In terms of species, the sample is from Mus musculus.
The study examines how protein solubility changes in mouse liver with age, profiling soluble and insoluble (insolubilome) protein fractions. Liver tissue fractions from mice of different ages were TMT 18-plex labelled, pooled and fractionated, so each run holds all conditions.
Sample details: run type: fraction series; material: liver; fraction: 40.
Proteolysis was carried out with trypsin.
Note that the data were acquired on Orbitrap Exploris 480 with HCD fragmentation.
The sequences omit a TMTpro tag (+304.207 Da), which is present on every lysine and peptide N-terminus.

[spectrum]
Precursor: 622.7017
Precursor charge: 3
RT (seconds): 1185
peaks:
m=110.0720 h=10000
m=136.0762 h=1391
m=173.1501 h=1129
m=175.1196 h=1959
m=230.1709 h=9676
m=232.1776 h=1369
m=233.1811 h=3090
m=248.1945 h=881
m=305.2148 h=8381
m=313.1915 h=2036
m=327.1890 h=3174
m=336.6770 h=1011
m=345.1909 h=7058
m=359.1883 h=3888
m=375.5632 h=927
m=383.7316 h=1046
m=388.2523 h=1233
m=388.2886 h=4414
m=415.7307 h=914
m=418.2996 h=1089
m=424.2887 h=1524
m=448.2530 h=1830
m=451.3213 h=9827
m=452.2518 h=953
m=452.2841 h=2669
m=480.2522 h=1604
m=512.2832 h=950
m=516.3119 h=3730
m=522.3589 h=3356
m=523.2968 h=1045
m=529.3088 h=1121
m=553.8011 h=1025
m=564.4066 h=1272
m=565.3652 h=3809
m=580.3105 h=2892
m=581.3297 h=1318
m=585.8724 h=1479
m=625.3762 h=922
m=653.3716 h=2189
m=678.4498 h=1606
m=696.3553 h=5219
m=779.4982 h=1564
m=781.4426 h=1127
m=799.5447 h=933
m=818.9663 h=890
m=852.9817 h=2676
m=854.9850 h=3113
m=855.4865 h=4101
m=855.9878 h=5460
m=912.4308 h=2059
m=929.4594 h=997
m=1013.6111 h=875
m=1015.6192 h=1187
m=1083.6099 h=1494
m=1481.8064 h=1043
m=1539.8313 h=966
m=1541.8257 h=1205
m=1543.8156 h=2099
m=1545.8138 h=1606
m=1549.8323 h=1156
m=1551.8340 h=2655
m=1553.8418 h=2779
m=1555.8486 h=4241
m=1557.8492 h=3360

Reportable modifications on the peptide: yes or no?
No modifications to list.

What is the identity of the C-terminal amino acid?
Lysine (K).

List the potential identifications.
FEDSEKAK
Conf.: 0.99

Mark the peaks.
305.2148 intact tag | 424.2887 a(1) | 451.3213 y(1) | 452.2841 b(1) | 522.3589 y(2) | 581.3297 b(2) | 585.8724 y(5)++ | 696.3553 b(3) | 912.4308 b(5)

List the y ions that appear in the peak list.
y1, y2 and y5.

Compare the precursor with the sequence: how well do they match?
Calculated m/z 622.6978 implies an error of +6.2 ppm.

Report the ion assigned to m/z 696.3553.
That's b(3) at m/z 696.3553, in other words the first 3 residues (FED), charge 1+.